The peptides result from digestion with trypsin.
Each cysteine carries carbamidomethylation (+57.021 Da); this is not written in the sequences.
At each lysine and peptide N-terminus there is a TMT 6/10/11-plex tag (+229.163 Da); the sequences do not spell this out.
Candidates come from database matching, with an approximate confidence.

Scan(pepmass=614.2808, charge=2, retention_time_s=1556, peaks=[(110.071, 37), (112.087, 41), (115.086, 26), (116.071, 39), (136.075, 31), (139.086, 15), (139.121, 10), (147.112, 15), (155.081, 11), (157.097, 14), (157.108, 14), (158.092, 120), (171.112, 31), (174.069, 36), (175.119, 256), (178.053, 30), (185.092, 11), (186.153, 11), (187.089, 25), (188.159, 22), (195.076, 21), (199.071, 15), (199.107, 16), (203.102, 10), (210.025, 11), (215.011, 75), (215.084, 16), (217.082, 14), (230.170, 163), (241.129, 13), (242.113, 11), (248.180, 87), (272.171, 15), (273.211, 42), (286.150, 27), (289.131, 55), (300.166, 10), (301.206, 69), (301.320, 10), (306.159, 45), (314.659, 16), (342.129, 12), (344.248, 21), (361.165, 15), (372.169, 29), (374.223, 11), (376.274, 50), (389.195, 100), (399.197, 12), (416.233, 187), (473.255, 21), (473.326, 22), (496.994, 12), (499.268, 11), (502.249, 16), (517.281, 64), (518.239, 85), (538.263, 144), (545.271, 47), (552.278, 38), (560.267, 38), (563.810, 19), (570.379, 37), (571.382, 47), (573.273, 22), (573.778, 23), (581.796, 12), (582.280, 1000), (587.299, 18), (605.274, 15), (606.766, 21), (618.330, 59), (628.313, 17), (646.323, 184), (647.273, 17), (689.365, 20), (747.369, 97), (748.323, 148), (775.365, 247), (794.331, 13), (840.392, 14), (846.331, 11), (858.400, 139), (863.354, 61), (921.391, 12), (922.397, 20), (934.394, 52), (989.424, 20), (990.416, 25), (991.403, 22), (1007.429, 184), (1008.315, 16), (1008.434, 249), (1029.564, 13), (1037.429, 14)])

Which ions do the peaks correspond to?
y1 at 175.119, y2 at 306.159, b1 at 301.206, b2 at 416.233, b3 at 517.281, b4 at 646.323, b5 at 775.365, b6 at 922.397, y1-H2O at 157.108, y1-NH3 at 158.092, y2-NH3 at 289.131, y3-CH4SO at 389.195, y4-CH4SO at 518.239, y6-CH4SO at 748.323, y7-CH4SO at 863.354, b3-H2O at 499.268, b4-H2O at 628.313, b6-CH4SO at 858.400, a1 at 273.211, a4 at 618.330, a5 at 747.369, precursor-CH4SO++ at 582.280, precursor-H2O++ at 605.274, imm(R-NH3) at 112.087, tag ion at 230.170

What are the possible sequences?
ADTEEM[Oxidation]MR
Probability correct: 99%

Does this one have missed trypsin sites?
No, none.

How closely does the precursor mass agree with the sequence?
The theoretical m/z is 614.2810, which gives an error of -0.3 ppm.